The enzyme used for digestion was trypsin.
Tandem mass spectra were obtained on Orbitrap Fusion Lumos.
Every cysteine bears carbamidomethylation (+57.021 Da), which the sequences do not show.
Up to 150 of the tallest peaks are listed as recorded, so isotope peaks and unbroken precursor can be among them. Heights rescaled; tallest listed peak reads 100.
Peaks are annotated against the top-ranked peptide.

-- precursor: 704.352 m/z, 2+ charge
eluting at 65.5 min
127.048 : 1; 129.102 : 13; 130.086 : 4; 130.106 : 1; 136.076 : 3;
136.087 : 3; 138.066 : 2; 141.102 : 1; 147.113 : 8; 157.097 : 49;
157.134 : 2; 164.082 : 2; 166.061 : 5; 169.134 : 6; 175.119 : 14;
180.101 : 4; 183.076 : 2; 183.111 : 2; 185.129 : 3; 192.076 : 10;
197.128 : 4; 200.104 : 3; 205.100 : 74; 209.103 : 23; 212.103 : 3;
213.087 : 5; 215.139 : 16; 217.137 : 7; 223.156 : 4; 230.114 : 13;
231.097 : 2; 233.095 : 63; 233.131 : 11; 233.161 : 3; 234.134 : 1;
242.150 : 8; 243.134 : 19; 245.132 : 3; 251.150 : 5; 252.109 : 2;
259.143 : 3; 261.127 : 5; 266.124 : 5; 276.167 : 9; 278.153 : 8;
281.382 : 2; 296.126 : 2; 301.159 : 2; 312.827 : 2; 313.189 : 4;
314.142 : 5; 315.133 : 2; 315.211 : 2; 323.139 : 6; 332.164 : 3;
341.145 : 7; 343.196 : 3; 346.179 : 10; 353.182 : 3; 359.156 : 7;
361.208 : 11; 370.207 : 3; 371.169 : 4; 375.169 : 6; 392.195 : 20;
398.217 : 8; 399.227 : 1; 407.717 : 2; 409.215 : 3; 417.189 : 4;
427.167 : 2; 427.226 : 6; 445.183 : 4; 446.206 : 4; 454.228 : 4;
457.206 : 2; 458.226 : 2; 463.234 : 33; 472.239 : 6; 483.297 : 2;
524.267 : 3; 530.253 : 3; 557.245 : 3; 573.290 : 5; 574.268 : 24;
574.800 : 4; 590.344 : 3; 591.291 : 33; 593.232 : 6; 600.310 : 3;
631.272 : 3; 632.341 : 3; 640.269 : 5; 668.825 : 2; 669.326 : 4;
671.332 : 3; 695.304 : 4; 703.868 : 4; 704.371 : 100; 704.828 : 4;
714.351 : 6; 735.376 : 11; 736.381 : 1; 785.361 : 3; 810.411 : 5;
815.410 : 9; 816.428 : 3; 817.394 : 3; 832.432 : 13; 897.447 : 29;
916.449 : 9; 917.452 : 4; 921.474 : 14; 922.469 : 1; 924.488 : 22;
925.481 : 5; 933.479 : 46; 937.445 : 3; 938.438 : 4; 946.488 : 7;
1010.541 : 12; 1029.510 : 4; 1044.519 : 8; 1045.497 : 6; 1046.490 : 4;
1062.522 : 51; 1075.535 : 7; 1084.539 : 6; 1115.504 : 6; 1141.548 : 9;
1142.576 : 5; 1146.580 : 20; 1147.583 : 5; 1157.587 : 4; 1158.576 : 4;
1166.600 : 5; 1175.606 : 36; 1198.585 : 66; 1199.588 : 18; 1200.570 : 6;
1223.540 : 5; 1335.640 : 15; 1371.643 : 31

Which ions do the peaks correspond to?
y(1)-18 (129.10) | y(1)-17 (130.09) | y(1)-18 M+1 (130.11) | y(1) (147.11) | internal QA (200.10) | a(2) (205.10) | internal TQ-18 (212.10) | internal ET-18 (213.09) | internal IE-28 (215.14) | internal MI-28 (217.14) | internal TQ (230.11) | internal ET (231.10) | b(2) (233.10) | internal QI (242.15) | internal IE (243.13) | internal MI (245.13) | y(2)-17 (261.13) | y(2) (278.15) | internal IQA (313.19) | internal QAN (314.14) | internal ETQ-18 (341.15) | internal TQI (343.20) | b(3) (346.18) | internal ETQ (359.16) | internal QIQ (370.21) | y(3)-17 (375.17) | y(3) (392.20) | internal IQAN (427.23) | internal QANM (445.18) | y(4)-17 (446.21) | b(4)-18 (457.21) | y(4) (463.23) | internal IETQ (472.24) | y(5)-17 (574.27) | y(5) (591.29) | y(7)-17 (815.41) | y(7) (832.43) | y(8)-17 (916.45) | y(8)-17 M+1 (917.45) | y(8) (933.48) | y(9)-18 (1044.52) | y(9)-17 (1045.50) | y(9) (1062.52) | y(10)-18 (1157.59) | y(10) (1175.61)

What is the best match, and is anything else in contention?
TMIETQIQANMK
Assignment confidence: near certain

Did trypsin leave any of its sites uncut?
None.